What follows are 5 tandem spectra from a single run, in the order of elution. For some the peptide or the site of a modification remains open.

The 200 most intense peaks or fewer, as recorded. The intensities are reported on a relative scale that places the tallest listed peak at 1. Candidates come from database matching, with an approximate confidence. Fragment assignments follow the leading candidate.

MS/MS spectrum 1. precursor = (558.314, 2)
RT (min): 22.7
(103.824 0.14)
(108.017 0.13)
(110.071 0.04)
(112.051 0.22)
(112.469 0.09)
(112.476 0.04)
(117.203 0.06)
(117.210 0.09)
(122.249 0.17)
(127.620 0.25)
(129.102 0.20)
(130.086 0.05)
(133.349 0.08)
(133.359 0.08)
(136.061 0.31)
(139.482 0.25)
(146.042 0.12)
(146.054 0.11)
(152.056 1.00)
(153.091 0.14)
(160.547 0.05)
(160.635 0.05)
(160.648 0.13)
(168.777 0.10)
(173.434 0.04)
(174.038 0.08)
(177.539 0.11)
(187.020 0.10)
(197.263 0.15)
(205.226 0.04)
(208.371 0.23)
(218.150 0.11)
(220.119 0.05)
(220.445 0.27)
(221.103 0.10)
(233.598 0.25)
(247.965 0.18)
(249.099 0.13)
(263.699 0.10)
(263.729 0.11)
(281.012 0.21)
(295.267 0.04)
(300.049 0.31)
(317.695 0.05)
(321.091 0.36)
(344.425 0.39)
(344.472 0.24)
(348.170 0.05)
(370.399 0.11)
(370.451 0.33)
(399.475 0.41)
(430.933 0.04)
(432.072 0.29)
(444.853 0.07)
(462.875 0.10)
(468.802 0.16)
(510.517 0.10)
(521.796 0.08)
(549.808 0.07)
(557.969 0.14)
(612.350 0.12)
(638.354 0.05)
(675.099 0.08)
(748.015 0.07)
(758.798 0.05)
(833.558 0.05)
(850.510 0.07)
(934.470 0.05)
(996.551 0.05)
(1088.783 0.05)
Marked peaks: y2 +AK at 218.150, y5 +YKE at 638.354, y7 +VI at 850.510, y1-H2O at 129.102, y1-NH3 at 130.086, b2-NH3 at 249.099, b3-NH3 at 348.170, prec-NH3^2 at 549.808, Imm-H at 110.071
Ranked matches:
- QHVIYKEAK (prob. 0.45)

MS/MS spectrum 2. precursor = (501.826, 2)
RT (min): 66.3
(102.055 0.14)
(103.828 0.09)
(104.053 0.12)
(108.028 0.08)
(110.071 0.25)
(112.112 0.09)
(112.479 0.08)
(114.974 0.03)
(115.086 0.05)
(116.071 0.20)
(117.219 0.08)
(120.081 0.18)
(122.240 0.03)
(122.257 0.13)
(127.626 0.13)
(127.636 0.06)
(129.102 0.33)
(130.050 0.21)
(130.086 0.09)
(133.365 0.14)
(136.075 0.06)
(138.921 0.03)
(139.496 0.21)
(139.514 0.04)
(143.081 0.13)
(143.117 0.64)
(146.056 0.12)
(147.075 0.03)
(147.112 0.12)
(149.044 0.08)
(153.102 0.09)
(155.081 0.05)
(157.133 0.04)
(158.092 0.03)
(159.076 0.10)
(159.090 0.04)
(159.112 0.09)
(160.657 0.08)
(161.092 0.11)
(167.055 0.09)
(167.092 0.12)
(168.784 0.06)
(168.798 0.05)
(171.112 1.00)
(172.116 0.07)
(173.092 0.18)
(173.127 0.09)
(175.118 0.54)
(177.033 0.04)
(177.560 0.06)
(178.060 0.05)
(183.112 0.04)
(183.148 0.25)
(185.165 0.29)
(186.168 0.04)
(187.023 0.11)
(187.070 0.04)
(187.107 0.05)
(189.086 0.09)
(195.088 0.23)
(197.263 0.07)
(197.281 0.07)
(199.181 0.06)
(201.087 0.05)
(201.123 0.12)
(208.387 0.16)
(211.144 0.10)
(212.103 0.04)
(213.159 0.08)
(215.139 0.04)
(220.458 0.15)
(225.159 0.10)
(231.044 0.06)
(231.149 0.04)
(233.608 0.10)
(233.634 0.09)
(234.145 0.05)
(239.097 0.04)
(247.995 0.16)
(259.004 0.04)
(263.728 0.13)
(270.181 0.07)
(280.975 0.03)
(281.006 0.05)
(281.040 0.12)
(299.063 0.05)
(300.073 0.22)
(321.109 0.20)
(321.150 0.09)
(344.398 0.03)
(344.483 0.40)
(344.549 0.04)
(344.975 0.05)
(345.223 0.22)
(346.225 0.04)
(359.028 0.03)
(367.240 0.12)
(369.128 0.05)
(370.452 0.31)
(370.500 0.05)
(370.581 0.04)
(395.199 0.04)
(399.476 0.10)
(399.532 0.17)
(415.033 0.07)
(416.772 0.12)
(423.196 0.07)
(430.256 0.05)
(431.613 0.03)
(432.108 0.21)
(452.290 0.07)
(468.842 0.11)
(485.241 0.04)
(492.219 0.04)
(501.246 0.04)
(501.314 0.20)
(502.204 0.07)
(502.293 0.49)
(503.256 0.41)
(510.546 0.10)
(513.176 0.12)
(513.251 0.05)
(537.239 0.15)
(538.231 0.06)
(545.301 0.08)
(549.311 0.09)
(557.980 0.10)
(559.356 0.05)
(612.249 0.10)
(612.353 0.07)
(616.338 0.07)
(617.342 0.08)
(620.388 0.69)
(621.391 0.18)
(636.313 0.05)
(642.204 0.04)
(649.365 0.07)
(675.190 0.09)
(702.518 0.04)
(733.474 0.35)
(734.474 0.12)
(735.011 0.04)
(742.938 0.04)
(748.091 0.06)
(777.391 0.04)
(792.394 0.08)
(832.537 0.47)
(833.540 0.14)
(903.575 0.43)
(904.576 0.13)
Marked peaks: none
Ranked matches: no confident match

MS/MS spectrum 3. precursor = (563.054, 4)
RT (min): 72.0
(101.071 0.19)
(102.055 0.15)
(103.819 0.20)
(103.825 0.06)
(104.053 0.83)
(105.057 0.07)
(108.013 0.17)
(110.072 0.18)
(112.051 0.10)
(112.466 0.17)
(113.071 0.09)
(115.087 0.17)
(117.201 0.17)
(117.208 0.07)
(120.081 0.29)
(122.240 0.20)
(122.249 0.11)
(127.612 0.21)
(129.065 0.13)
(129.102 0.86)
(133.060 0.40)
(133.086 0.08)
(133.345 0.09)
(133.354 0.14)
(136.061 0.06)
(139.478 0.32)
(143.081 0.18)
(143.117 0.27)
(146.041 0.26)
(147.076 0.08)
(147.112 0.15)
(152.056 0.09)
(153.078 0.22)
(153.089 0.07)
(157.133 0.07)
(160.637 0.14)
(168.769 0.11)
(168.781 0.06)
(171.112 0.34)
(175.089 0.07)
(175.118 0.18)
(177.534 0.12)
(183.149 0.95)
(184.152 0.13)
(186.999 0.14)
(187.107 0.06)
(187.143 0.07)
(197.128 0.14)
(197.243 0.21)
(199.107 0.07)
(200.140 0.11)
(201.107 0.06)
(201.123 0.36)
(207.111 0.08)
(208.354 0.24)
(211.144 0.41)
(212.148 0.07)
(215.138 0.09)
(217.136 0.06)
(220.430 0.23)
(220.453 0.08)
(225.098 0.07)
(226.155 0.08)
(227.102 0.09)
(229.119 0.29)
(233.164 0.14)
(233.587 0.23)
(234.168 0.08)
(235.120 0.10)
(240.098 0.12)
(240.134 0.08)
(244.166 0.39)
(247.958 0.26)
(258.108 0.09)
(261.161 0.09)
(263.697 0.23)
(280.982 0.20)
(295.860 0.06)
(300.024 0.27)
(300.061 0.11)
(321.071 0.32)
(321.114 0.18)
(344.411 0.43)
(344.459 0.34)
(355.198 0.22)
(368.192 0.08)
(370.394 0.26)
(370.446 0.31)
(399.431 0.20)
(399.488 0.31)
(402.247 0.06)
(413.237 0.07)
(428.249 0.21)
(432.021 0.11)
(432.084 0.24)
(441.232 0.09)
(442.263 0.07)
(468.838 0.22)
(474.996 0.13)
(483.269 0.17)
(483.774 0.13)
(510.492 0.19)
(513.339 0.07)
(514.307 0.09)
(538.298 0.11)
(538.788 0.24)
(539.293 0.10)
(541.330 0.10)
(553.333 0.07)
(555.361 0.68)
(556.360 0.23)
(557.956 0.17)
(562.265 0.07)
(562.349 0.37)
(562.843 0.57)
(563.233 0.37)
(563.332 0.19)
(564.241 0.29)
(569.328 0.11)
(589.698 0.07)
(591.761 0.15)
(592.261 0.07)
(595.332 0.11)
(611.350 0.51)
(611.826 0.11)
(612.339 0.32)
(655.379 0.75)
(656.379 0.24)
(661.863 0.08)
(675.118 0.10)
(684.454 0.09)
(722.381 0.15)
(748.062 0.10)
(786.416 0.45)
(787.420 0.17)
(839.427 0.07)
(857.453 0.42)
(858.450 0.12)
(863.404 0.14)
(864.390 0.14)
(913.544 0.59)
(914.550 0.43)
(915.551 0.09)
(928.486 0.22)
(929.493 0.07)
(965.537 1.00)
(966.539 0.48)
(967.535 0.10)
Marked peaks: none
Ranked matches: not identified

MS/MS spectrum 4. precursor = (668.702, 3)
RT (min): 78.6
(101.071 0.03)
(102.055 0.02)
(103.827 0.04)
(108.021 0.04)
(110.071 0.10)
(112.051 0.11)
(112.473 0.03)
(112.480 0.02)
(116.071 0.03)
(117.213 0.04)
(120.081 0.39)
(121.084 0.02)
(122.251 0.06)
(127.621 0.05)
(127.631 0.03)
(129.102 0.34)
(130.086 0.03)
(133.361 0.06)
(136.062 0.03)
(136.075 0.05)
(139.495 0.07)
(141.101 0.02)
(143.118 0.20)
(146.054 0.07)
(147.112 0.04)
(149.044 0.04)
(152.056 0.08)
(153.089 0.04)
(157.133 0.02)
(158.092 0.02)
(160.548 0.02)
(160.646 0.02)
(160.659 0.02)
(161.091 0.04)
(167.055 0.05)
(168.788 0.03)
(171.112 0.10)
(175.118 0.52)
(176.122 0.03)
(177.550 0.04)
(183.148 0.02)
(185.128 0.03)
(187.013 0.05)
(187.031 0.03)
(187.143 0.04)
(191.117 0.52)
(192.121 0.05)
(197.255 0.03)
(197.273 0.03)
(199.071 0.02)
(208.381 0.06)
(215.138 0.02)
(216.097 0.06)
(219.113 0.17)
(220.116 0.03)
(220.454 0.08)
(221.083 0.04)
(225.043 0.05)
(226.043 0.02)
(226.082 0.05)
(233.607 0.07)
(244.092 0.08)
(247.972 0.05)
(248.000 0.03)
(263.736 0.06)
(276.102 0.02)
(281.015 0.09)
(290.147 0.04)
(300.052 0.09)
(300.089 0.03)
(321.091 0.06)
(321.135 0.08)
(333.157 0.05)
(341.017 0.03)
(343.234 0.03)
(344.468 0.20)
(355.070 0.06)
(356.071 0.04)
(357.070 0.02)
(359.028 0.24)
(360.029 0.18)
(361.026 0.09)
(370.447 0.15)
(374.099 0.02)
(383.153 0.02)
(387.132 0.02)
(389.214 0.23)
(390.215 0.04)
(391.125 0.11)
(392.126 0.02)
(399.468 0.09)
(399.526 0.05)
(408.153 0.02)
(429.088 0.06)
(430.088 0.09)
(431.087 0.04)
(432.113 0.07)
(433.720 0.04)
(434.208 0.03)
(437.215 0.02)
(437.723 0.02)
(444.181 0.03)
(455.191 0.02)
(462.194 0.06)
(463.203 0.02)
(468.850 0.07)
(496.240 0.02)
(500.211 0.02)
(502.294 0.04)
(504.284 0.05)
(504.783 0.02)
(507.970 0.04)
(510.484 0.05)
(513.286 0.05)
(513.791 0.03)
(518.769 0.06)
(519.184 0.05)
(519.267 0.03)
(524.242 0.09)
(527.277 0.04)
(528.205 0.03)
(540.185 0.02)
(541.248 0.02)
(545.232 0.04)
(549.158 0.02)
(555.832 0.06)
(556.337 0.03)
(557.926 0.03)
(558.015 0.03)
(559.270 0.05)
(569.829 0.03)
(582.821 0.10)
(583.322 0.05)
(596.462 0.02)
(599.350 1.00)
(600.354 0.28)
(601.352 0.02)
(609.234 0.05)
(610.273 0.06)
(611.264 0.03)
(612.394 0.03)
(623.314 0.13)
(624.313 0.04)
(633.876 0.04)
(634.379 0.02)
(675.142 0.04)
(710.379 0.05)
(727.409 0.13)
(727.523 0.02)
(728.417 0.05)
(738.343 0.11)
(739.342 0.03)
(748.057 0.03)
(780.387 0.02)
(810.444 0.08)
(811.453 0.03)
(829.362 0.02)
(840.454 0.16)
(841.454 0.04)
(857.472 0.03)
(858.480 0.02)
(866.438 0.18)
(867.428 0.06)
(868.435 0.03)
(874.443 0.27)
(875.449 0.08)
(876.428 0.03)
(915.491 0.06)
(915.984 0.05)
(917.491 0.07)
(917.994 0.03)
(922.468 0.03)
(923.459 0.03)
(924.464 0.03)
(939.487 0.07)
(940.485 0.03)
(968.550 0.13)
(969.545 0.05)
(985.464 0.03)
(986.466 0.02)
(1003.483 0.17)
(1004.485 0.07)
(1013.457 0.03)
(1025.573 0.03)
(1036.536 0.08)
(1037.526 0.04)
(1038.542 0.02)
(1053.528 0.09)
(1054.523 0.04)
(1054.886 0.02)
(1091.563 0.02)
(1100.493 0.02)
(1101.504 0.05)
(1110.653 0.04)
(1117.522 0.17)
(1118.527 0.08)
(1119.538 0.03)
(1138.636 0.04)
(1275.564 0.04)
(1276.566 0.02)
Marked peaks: none
Ranked matches: no reliable match
Some peaks fit a peptide that may have been co-isolated: AFNEM[+15.9949]QPIVDR (2+), giving y1 at 175.118, b2 at 219.113, y2 at 290.147, b3 at 333.157, y3 at 389.214, y5 at 599.350, b5 at 609.234, y6 at 727.409, y7 at 874.443, y8 at 1003.483

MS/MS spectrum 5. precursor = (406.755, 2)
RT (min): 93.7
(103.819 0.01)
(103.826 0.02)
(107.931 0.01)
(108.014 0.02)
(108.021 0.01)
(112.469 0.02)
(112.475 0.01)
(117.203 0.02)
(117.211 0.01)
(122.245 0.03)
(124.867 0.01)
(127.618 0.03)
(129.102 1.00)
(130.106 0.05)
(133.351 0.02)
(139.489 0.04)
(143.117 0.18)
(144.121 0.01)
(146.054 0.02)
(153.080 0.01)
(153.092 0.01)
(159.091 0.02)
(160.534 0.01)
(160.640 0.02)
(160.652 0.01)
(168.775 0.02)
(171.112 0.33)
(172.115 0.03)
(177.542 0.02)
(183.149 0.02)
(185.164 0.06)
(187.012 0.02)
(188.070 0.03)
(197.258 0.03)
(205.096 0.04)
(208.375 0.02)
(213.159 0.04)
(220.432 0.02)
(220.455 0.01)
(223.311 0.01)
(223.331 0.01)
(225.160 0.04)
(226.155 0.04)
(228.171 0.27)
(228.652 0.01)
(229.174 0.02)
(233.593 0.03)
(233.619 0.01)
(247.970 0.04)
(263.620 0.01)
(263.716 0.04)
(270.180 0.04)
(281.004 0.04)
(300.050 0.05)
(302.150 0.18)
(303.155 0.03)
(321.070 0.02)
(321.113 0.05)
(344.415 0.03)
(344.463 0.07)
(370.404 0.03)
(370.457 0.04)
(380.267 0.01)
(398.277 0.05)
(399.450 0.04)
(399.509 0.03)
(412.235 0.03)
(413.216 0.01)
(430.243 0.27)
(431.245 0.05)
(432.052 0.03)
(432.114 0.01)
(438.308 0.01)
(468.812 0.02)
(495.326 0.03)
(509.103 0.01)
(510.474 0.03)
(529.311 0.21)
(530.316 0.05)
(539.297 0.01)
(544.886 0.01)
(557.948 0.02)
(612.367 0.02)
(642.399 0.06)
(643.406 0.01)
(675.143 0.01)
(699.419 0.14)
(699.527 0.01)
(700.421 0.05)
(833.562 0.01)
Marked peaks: none
Ranked matches: unidentified

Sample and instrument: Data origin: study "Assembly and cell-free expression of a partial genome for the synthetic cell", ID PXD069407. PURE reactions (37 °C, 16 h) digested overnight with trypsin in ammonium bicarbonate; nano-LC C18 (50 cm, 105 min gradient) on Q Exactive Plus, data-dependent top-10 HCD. Experimental condition: material: cell-free expression reaction (PURE system); time: 16 h at 37 °C; extract: tryptic digest. Proteolytic enzyme: trypsin.